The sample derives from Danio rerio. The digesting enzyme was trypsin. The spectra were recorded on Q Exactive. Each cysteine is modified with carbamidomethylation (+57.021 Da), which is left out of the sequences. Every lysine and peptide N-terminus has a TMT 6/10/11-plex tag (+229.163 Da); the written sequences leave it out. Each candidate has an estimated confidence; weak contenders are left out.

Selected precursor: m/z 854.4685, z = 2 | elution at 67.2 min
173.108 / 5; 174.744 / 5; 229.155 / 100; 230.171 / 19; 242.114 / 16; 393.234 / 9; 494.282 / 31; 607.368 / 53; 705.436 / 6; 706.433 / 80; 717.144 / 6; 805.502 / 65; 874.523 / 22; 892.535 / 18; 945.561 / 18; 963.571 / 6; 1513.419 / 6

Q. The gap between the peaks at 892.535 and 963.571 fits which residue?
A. Observed difference: 71.036. Matching residue: alanine (A). Residue mass: 71.037.

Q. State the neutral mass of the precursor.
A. It is 1706.922 Da, since (m/z − 1.00728) × 2 gives that value.

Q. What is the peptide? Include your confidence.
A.
#1 YTIVVSATASDAAPL - 99%

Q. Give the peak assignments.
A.
- y2, 229.155
- tag ion, 230.171
- b1, 393.234
- b2, 494.282
- b3, 607.368
- b4, 706.433
- b5, 805.502
- b6-H2O, 874.523
- b6, 892.535
- b7-H2O, 945.561
- b7, 963.571

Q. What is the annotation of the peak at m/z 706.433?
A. The peak at m/z 706.433 comes from b4, that is, the first 4 residues (YTIV), charge 1+.

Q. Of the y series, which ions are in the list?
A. y2.

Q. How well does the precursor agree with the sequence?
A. m/z (calc) = 854.4720; error = -4.0 ppm.